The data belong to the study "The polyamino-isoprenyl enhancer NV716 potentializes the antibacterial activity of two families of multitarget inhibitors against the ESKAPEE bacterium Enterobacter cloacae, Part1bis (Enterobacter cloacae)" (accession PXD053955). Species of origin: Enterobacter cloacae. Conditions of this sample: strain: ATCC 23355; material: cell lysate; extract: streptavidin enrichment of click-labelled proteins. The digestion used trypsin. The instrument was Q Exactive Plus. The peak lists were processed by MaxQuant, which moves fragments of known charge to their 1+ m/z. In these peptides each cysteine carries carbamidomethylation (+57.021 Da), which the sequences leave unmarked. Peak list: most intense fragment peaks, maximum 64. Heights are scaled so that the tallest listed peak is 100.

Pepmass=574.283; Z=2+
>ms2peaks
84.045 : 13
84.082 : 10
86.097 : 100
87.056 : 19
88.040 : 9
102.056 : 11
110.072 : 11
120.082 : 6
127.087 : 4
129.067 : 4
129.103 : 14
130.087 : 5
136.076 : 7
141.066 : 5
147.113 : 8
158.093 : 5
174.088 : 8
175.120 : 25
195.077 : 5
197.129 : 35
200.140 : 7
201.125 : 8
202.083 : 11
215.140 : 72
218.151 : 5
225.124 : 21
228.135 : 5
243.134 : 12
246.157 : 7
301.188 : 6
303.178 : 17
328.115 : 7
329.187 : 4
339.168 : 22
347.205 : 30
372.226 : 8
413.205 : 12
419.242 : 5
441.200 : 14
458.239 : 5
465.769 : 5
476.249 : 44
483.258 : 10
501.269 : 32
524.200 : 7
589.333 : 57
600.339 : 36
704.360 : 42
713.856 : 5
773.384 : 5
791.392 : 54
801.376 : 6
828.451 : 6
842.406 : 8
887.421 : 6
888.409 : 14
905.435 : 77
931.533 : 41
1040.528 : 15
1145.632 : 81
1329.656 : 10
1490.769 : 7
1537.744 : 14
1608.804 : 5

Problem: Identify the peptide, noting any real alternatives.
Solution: ELNSDLETAR (confidence 99%)

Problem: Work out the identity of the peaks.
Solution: y1 175.12 | y2 246.16 | y3 347.21 | y4 476.25 | y5 589.33 | y6 704.36 | y7 791.39 | y8 905.44 | b2 243.13 | y1-NH3 158.09 | y4-H2O 458.24 | y7-H2O 773.38 | y8-H2O 887.42 | y8-NH3 888.41 | b2-H2O 225.12 | b3-H2O 339.17 | a1 102.06 | a2 215.14 | a3 329.19 | int. NS-CO 174.09 | int. LN-CO 200.14 | int. NS 202.08 | int. LN 228.14 | Imm-E-H2O 84.05 | Imm-L/I 86.10 | Imm-N 87.06 | Imm-D 88.04